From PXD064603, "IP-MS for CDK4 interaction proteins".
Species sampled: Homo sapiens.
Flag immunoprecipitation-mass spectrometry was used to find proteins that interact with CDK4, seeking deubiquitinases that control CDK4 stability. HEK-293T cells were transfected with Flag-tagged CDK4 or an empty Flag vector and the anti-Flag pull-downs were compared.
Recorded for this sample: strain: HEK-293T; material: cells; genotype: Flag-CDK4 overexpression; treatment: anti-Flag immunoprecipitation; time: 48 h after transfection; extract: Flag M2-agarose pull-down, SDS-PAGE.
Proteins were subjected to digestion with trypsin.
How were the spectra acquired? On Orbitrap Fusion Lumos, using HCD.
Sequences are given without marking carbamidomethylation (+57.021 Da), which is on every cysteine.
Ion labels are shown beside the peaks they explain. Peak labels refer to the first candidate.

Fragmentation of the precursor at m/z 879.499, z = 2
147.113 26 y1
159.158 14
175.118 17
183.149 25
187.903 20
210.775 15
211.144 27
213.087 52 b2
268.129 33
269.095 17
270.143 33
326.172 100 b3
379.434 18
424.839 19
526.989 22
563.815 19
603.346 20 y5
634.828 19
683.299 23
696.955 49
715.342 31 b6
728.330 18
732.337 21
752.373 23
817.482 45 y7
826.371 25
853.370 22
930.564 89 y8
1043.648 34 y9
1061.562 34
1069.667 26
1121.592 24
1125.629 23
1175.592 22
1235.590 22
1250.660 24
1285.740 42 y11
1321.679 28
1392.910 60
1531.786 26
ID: [+27.9949]-SPLFNQILTLQQSIK (confidence 0.80) or S[+27.9949]PLFNQILTLQQSIK (confidence 0.10)
These differ only in where the modification sits.
Neutral mass: 1756.983 Da